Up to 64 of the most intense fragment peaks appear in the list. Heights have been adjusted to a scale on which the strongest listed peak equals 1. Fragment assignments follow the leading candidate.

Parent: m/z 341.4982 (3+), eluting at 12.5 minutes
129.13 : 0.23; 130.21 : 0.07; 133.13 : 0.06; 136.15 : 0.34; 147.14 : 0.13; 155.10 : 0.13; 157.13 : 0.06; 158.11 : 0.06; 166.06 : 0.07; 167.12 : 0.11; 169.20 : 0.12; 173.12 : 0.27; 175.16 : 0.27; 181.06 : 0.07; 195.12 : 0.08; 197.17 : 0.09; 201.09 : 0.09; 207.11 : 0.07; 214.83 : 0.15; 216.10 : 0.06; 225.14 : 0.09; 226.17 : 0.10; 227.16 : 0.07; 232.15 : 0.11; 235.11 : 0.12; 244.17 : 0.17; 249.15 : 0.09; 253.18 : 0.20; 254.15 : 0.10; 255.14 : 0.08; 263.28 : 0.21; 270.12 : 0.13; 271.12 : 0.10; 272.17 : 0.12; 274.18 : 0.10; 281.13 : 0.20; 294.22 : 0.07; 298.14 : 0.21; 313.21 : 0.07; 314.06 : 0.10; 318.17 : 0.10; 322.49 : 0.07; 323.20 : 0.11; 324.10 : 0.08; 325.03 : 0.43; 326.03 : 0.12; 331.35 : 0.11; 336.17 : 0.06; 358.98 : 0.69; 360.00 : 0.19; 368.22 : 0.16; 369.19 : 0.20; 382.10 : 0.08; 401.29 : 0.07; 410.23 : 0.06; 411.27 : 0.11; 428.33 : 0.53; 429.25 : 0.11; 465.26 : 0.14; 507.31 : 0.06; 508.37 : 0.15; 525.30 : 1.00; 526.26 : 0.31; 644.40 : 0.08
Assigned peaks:
175.16,y1
232.15,y2
331.35,y3
428.33,y4
214.83,y4^2+
525.30,y5
263.28,y5^2+
201.09,b2
298.14,b5^2+
158.11,y1-17
313.21,y3-18
173.12,a2
429.25,y4 13C
526.26,y5 13C
Match: AEC[+57.0215]HPPVGR (very high, 99%)
Formula: C42H67N15O13S; Mass error: -3.5 ppm; Source protein: Cohesin subunit SA-2 (STAG2, Q8N3U4); Residues: 533-541; Order not shown by the fragments: A1-E2, C3-H4

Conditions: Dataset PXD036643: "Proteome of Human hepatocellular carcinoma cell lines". The material is from Homo sapiens. The sample: run type: fraction series; strain: HCCLM3; material: cultured cells; health: hepatocellular carcinoma; medium: DMEM with 10% fetal bovine serum; extract: whole-cell lysate tryptic peptides, high-pH reversed-phase fractionated; fraction: 1. The protein sample was treated with trypsin for digestion. The spectra come from Q Exactive HF, and fragmentation was by HCD. Low-resolution MS/MS; allow 0.5 m/z on fragment masses.